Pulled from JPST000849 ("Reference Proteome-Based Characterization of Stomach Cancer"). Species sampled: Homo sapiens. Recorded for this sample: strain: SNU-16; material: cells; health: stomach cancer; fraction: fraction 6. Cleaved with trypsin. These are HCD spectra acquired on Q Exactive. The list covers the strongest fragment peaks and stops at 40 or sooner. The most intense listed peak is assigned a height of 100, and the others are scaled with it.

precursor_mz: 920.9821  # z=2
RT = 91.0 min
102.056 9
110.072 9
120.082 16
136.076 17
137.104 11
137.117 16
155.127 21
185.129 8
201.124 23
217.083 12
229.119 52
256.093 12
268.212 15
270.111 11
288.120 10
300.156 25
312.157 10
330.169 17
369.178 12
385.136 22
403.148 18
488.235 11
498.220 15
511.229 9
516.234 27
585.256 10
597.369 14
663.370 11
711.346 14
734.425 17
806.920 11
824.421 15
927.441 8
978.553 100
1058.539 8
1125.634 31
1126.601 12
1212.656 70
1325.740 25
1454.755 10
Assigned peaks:
155.127	y1+
268.212	y2+
597.369	y5+
734.425	y6+
978.553	y8+
1125.634	y9+
1212.656	y10+
1325.740	y11+
663.370	y11++
806.920	y14++
229.119	b2+
300.156	b3+
516.234	b5+
137.117	y1-H2O+
369.178	b4-H2O+
498.220	b5-H2O+
201.124	a2+
488.235	a5+
217.083	SE internal
270.111	ASE-H2O internal
288.120	ASE internal
312.157	SEL-H2O internal
330.169	SEL internal
403.148	DASE internal
511.229	PFHE internal
711.346	PFHESI internal
102.056	imm(E)
110.072	imm(H)
120.082	imm(F)
Shortlist:
  IDASELSFPFHESILK[Label:13C(6)15N(2)] 0.99
Intensity explained: 82%
Cleavages seen: 10 of 15
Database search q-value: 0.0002
Source protein: Lamina-associated polypeptide 2, isoform alpha (TMPO, P42166)
Organism: Homo sapiens
Measured neutral mass: 1839.950 Da
Residues whose order the peaks leave open: I1-D2, S4-E5, P9-F10, E12-I14